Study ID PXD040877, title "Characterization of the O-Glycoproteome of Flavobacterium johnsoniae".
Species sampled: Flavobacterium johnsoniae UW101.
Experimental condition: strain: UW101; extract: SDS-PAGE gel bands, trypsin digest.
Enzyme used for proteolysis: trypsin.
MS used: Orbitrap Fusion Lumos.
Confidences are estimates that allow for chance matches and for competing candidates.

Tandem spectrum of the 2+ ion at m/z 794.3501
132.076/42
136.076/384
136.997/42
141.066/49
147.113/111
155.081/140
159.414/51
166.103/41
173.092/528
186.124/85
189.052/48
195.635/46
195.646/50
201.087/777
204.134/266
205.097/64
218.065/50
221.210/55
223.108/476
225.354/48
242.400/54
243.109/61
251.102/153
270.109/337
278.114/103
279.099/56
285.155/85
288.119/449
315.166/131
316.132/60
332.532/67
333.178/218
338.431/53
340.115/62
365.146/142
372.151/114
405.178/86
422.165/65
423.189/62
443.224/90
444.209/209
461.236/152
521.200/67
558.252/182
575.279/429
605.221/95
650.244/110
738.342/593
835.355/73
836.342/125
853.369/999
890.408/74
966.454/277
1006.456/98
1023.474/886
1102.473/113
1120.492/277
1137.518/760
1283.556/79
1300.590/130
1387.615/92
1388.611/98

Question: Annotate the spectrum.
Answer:
147.113,y1
204.134,y2
333.178,y3
461.236,y4
575.279,y5
738.342,y6
853.369,y7
966.454,y8
1023.474,y9
1137.518,y10
1300.590,y11
1387.615,y12
201.087,b2
288.119,b3
186.124,y2-H2O
315.166,y3-H2O
443.224,y4-H2O
444.209,y4-NH3
558.252,y5-NH3
835.355,y7-H2O
836.342,y7-NH3
1006.456,y9-NH3
1120.492,y10-NH3
1283.556,y11-NH3
270.109,b3-H2O
605.221,b6-NH3
173.092,a2
223.108,SY-CO internal
243.109,NQ internal
251.102,SY internal
278.114,YN internal
279.099,DY internal
285.155,NGL internal
365.146,SYN internal
372.151,NQE internal
422.165,SYNG internal
521.200,DYNQ internal
136.076,imm(Y)
1388.611,y12 isotope

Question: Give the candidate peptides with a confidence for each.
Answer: AESYNGLDYNQEGK (prob. 99%)

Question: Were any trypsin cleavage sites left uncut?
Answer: No site was missed.

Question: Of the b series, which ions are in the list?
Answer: b2 and b3.